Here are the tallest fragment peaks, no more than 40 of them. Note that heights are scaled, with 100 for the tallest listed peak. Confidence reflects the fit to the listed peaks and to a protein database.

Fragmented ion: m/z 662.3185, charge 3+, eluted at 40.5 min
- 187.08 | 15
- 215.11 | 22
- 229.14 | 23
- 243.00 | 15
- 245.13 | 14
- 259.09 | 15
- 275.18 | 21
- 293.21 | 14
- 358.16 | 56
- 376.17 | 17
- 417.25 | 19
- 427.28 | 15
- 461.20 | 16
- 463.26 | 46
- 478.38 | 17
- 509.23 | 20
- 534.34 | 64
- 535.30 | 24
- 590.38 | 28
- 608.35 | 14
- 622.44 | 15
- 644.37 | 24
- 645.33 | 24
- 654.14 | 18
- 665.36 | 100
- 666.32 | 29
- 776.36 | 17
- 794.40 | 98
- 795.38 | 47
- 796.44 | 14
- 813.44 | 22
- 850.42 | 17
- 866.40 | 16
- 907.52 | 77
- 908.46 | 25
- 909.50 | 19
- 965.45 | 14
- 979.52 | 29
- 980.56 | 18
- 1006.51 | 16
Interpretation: IDEISYEEVLEMASTGAK
Confidence: very high, 99%
Modified residues: none
Elemental formula: C85H137N19O33S
Calculated monoisotopic mass: 1983.9347 Da
Error: -0.5 ppm
Share of listed intensity explained: 65%
Backbone bonds with an ion: 11 of 17
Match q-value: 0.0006
What each peak is:
275.18	y3+
376.17	y4+
463.26	y5+
534.34	y6+
665.36	y7+
794.40	y8+
907.52	y9+
1006.51	y10+
229.14	b2+
358.16	b3+
850.42	b7+
979.52	b8+
776.36	y8-H2O+
535.30	y6+ M+1
666.32	y7+ M+1
795.38	y8+ M+1
908.46	y9+ M+1
980.56	b8+ M+1

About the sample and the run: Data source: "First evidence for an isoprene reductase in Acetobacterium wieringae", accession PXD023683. The sample: organism: enrichment culture (Acetobacterium wieringae and Comamonas sp.); material: cells; medium: H2/bicarbonate minimal medium; treatment: no isoprene; time: 10 days. Proteins were digested with trypsin. Spectra were acquired by HCD fragmentation; the instrument was Orbitrap Fusion Lumos. Fragment masses are of low resolution, good to about 0.5 m/z.